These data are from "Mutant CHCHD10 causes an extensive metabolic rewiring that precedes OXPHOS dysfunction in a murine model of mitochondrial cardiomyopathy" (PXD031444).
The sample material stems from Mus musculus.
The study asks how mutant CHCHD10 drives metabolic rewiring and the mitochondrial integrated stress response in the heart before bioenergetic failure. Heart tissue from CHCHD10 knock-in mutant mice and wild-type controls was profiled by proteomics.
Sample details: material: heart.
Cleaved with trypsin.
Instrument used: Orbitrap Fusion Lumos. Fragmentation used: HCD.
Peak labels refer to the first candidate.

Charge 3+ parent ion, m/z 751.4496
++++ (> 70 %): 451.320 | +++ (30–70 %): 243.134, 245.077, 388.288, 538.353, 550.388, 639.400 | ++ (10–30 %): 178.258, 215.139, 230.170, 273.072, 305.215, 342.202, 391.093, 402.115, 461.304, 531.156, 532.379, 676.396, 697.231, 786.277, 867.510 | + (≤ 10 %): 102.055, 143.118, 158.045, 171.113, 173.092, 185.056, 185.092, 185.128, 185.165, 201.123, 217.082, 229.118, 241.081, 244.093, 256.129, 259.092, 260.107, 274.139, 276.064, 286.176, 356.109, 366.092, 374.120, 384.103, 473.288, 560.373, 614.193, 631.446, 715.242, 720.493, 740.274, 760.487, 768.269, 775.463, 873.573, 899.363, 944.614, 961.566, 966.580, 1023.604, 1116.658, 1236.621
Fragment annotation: {"y1": 451.320, "y2": 538.353, "y3": 639.400, "y5": 867.510, "y6": 966.580, "y7": 1023.604, "b2": 243.134, "b3": 342.202, "b5": 873.573, "b6": 944.614, "b8": 1116.658, "a2": 215.139, "internal-AGD": 244.093, "internal-VVK(+304.21)": 631.446, "internal-K(+304.21)AGD": 676.396, "internal-EVVK(+304.21)": 760.487, "imm E": 102.055, "cleaved tag": 305.215}
Candidate peptides:
1) IEVVK(+304.21)AGDLGVDLTSK(+304.21) (confidence 99%)
Formula: C88[13C]14H176N20[15N]4O31; Matched intensity: 44%; Bond coverage: 11 of 15; Protein match: Electron transfer flavoprotein subunit beta (Etfb, Q9DCW4); Protein's organism: Mus musculus; Neutral mass: 2251.327 Da